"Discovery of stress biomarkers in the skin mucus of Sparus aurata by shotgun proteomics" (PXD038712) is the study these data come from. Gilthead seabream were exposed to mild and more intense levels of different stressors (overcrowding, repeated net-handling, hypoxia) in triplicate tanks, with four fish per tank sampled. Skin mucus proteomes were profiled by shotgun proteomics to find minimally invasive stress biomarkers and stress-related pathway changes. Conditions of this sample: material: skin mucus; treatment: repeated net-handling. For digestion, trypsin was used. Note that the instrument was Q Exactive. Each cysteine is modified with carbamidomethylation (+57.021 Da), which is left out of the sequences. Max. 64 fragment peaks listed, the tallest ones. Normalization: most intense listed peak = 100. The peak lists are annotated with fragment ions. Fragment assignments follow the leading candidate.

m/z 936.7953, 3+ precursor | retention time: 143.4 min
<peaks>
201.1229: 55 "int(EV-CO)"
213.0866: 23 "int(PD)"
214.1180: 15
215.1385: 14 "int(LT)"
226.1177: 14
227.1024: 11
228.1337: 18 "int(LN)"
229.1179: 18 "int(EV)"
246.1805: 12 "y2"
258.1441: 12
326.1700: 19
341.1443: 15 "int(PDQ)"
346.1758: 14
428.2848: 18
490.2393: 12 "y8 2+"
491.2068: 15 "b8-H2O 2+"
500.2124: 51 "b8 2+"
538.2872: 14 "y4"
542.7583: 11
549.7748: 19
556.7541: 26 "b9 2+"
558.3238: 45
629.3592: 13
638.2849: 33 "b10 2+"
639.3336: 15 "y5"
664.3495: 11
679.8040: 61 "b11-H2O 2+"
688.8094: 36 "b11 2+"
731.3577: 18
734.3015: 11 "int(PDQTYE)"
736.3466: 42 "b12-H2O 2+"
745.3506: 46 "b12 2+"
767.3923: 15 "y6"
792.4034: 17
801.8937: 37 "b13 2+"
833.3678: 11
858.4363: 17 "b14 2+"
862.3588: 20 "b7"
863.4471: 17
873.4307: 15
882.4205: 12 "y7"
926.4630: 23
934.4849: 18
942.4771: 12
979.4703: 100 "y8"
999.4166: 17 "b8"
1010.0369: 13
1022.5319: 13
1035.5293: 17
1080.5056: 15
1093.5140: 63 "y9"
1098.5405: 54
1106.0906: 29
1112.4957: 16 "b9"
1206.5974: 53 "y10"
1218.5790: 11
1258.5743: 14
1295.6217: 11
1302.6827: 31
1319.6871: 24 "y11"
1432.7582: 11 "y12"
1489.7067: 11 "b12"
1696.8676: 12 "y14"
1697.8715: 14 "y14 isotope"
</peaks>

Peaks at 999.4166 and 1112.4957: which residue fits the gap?
With a residue mass of 113.0841, leucine or isoleucine (L/I) matches the gap of 113.0791.

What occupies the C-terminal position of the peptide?
K (lysine).

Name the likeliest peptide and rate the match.
CKDDELTHIYTLILNPDQTYEVK (99%)

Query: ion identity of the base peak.
m/z 979.4703 corresponds to y8, i.e. the last 8 residues (PDQTYEVK), charge 1+.